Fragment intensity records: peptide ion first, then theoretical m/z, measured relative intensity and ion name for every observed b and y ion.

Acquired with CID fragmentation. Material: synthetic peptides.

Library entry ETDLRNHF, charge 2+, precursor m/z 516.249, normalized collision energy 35
Mz = 166.086 | y = 50 | annotation = y1+
Mz = 231.098 | y = 110 | annotation = b2+
Mz = 303.145 | y = 50 | annotation = y2+
Mz = 343.690 | y = 310 | annotation = y5++
Mz = 346.124 | y = 150 | annotation = b3+
Mz = 401.204 | y = 340 | annotation = y6++
Mz = 417.188 | y = 60 | annotation = y3+
Mz = 433.709 | y = 1000 | annotation = b7++
Mz = 451.728 | y = 100 | annotation = y7++
Mz = 459.209 | y = 30 | annotation = b4+
Mz = 573.289 | y = 80 | annotation = y4+
Mz = 615.310 | y = 60 | annotation = b5+
Mz = 686.373 | y = 210 | annotation = y5+
Mz = 729.353 | y = 80 | annotation = b6+
Mz = 801.400 | y = 220 | annotation = y6+
Mz = 866.411 | y = 110 | annotation = b7+

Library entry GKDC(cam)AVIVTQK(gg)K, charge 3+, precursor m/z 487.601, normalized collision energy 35
Mz = 186.124 | y = 70 | annotation = b2+
Mz = 259.158 | y = 10 | annotation = y3++
Mz = 301.151 | y = 20 | annotation = b3+
Mz = 309.682 | y = 230 | annotation = y4++
Mz = 316.147 | y = 90 | annotation = b6++
Mz = 359.216 | y = 510 | annotation = y5++
Mz = 372.689 | y = 250 | annotation = b7++
Mz = 389.251 | y = 140 | annotation = y2+
Mz = 415.758 | y = 180 | annotation = y6++
Mz = 422.223 | y = 200 | annotation = b8++
Mz = 461.181 | y = 30 | annotation = b4+
Mz = 465.293 | y = 30 | annotation = y7++
Mz = 472.747 | y = 130 | annotation = b9++
Mz = 500.811 | y = 20 | annotation = y8++
Mz = 517.309 | y = 300 | annotation = y3+
Mz = 532.218 | y = 80 | annotation = b5+
Mz = 536.776 | y = 30 | annotation = b10++
Mz = 580.826 | y = 20 | annotation = y9++
Mz = 618.357 | y = 1000 | annotation = y4+
Mz = 631.287 | y = 490 | annotation = b6+
Mz = 638.340 | y = 230 | annotation = y10++
Mz = 657.845 | y = 80 | annotation = b11++
Mz = 702.387 | y = 10 | annotation = y11++
Mz = 717.425 | y = 430 | annotation = y5+
Mz = 744.371 | y = 510 | annotation = b7+
Mz = 830.509 | y = 80 | annotation = y6+
Mz = 843.439 | y = 130 | annotation = b8+

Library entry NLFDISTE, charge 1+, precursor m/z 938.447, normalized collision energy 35
Mz = 375.203 | y = 90 | annotation = b3+
Mz = 449.224 | y = 20 | annotation = y4+
Mz = 490.230 | y = 400 | annotation = b4+
Mz = 564.251 | y = 100 | annotation = y5+
Mz = 603.314 | y = 1000 | annotation = b5+
Mz = 690.346 | y = 410 | annotation = b6+
Mz = 711.320 | y = 140 | annotation = y6+
Mz = 791.393 | y = 250 | annotation = b7+
Mz = 824.404 | y = 20 | annotation = y7+

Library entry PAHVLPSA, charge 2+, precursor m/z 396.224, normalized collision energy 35
Mz = 169.097 | y = 30 | annotation = b2+
Mz = 177.087 | y = 40 | annotation = y2+
Mz = 274.140 | y = 910 | annotation = y3+
Mz = 306.156 | y = 40 | annotation = b3+
Mz = 308.184 | y = 100 | annotation = b6++
Mz = 351.700 | y = 590 | annotation = b7++
Mz = 387.224 | y = 1000 | annotation = y4+
Mz = 405.224 | y = 160 | annotation = b4+
Mz = 518.309 | y = 940 | annotation = b5+
Mz = 615.361 | y = 40 | annotation = b6+
Mz = 702.393 | y = 80 | annotation = b7+

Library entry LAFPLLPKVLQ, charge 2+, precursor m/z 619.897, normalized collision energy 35
Mz = 185.128 | y = 30 | annotation = b2+
Mz = 260.160 | y = 10 | annotation = y2+
Mz = 332.197 | y = 170 | annotation = b3+
Mz = 429.250 | y = 20 | annotation = b4+
Mz = 454.302 | y = 580 | annotation = y8++
Mz = 527.837 | y = 1000 | annotation = y9++
Mz = 542.334 | y = 80 | annotation = b5+
Mz = 546.863 | y = 30 | annotation = b10++
Mz = 563.355 | y = 20 | annotation = y10++
Mz = 584.377 | y = 250 | annotation = y5+
Mz = 655.418 | y = 260 | annotation = b6+
Mz = 697.461 | y = 70 | annotation = y6+
Mz = 810.545 | y = 40 | annotation = y7+
Mz = 907.598 | y = 730 | annotation = y8+
Mz = 979.634 | y = 20 | annotation = b9+
Mz = 1054.666 | y = 40 | annotation = y9+
Mz = 1092.718 | y = 60 | annotation = b10+

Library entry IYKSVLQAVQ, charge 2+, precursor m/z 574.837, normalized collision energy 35
Mz = 246.145 | y = 110 | annotation = y2+
Mz = 277.155 | y = 70 | annotation = b2+
Mz = 296.179 | y = 10 | annotation = b5++
Mz = 317.182 | y = 140 | annotation = y3+
Mz = 405.250 | y = 100 | annotation = b3+
Mz = 416.750 | y = 10 | annotation = b7++
Mz = 436.764 | y = 30 | annotation = y8++
Mz = 445.241 | y = 290 | annotation = y4+
Mz = 452.269 | y = 130 | annotation = b8++
Mz = 492.282 | y = 50 | annotation = b4+
Mz = 501.803 | y = 280 | annotation = b9++
Mz = 518.295 | y = 60 | annotation = y9++
Mz = 558.325 | y = 290 | annotation = y5+
Mz = 591.350 | y = 150 | annotation = b5+
Mz = 657.393 | y = 40 | annotation = y6+
Mz = 704.434 | y = 360 | annotation = b6+
Mz = 744.425 | y = 150 | annotation = y7+
Mz = 832.493 | y = 390 | annotation = b7+
Mz = 872.520 | y = 230 | annotation = y8+
Mz = 903.530 | y = 220 | annotation = b8+
Mz = 1002.598 | y = 1000 | annotation = b9+
Mz = 1035.583 | y = 10 | annotation = y9+

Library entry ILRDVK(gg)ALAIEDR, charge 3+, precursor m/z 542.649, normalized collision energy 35
Mz = 175.119 | y = 30 | annotation = y1+
Mz = 227.175 | y = 40 | annotation = b2+
Mz = 266.640 | y = 10 | annotation = y4++
Mz = 290.146 | y = 80 | annotation = y2+
Mz = 358.701 | y = 50 | annotation = y6++
Mz = 383.277 | y = 40 | annotation = b3+
Mz = 419.188 | y = 260 | annotation = y3+
Mz = 420.259 | y = 260 | annotation = b6++
Mz = 455.777 | y = 480 | annotation = b7++
Mz = 498.303 | y = 310 | annotation = b4+
Mz = 512.319 | y = 970 | annotation = b8++
Mz = 515.288 | y = 70 | annotation = y8++
Mz = 532.273 | y = 640 | annotation = y4+
Mz = 547.838 | y = 30 | annotation = b9++
Mz = 564.822 | y = 40 | annotation = y9++
Mz = 597.372 | y = 220 | annotation = b5+
Mz = 603.310 | y = 1000 | annotation = y5+
Mz = 604.380 | y = 410 | annotation = b10++
Mz = 668.901 | y = 50 | annotation = b11++
Mz = 700.386 | y = 100 | annotation = y11++
Mz = 716.394 | y = 310 | annotation = y6+
Mz = 726.414 | y = 70 | annotation = b12++
Mz = 756.928 | y = 50 | annotation = y12++
Mz = 787.431 | y = 190 | annotation = y7+
Mz = 839.510 | y = 80 | annotation = b6+
Mz = 910.547 | y = 100 | annotation = b7+
Mz = 1023.631 | y = 10 | annotation = b8+

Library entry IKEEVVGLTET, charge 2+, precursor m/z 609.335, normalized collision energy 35
Mz = 242.186 | y = 40 | annotation = b2+
Mz = 249.108 | y = 40 | annotation = y2+
Mz = 350.156 | y = 270 | annotation = y3+
Mz = 371.229 | y = 40 | annotation = b3+
Mz = 378.219 | y = 10 | annotation = b7++
Mz = 434.761 | y = 20 | annotation = b8++
Mz = 463.240 | y = 40 | annotation = y4+
Mz = 485.284 | y = 70 | annotation = b9++
Mz = 500.271 | y = 160 | annotation = b4+
Mz = 520.261 | y = 400 | annotation = y5+
Mz = 549.806 | y = 400 | annotation = b10++
Mz = 552.793 | y = 70 | annotation = y10++
Mz = 599.340 | y = 470 | annotation = b5+
Mz = 619.330 | y = 190 | annotation = y6+
Mz = 698.408 | y = 1000 | annotation = b6+
Mz = 718.398 | y = 90 | annotation = y7+
Mz = 755.430 | y = 80 | annotation = b7+
Mz = 847.441 | y = 20 | annotation = y8+
Mz = 868.514 | y = 910 | annotation = b8+
Mz = 969.562 | y = 210 | annotation = b9+
Mz = 976.483 | y = 130 | annotation = y9+
Mz = 1098.604 | y = 120 | annotation = b10+
Mz = 1104.578 | y = 30 | annotation = y10+

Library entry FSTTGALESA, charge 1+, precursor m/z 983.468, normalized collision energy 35
Mz = 419.214 | y = 20 | annotation = y4+
Mz = 437.203 | y = 20 | annotation = b4+
Mz = 490.251 | y = 50 | annotation = y5+
Mz = 494.225 | y = 20 | annotation = b5+
Mz = 547.272 | y = 150 | annotation = y6+
Mz = 565.262 | y = 60 | annotation = b6+
Mz = 648.320 | y = 100 | annotation = y7+
Mz = 678.346 | y = 220 | annotation = b7+
Mz = 749.368 | y = 130 | annotation = y8+
Mz = 807.388 | y = 570 | annotation = b8+
Mz = 836.400 | y = 40 | annotation = y9+
Mz = 894.420 | y = 1000 | annotation = b9+

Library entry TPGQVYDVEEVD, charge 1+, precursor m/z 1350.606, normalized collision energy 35
Mz = 483.256 | y = 30 | annotation = b5+
Mz = 646.320 | y = 40 | annotation = b6+
Mz = 761.346 | y = 160 | annotation = b7+
Mz = 860.415 | y = 210 | annotation = b8+
Mz = 868.357 | y = 40 | annotation = y7+
Mz = 967.425 | y = 20 | annotation = y8+
Mz = 989.457 | y = 160 | annotation = b9+
Mz = 1118.500 | y = 390 | annotation = b10+
Mz = 1152.505 | y = 60 | annotation = y10+
Mz = 1217.568 | y = 1000 | annotation = b11+
Mz = 1249.558 | y = 30 | annotation = y11+